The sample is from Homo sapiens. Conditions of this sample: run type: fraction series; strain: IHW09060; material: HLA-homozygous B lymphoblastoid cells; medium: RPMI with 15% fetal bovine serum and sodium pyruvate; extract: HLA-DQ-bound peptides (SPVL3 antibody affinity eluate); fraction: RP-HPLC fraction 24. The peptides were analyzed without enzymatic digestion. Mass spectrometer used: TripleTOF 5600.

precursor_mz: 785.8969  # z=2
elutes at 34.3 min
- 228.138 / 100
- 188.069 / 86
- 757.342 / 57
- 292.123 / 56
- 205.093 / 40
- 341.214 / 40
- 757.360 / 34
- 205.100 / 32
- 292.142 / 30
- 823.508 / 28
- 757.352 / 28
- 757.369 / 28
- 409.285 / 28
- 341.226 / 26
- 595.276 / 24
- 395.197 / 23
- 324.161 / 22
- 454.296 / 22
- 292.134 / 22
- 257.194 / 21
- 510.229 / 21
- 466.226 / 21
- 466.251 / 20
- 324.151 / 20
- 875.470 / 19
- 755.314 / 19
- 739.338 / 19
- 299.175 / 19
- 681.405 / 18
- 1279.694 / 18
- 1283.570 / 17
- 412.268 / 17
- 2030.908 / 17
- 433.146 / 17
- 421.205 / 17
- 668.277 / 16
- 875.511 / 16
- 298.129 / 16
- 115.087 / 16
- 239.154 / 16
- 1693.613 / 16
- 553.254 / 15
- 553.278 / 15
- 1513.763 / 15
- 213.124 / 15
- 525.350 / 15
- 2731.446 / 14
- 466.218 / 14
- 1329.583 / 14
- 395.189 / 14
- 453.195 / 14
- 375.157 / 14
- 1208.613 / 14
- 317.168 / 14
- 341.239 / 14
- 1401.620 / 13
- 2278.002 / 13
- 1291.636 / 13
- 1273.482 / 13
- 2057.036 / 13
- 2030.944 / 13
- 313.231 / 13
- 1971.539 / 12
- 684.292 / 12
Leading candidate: LNLLASSDPPEAASW (99%)
Intensity explained: 30%
Residues whose order the peaks leave open: L1-N2, S6-D8, P9-A12
Labelled peaks:
  205.100 y1
  228.138 b2
  292.134 y2
  313.231 a3
  324.161 internal-PPE
  341.214 b3
  341.226 internal-NLL
  395.197 internal-PPEA
  412.268 internal-NLLA
  454.296 b4
  525.350 b5
  681.405 b7-H2O
  739.338 y7-H2O
  757.352 y7
  1208.613 b12
  1279.694 b13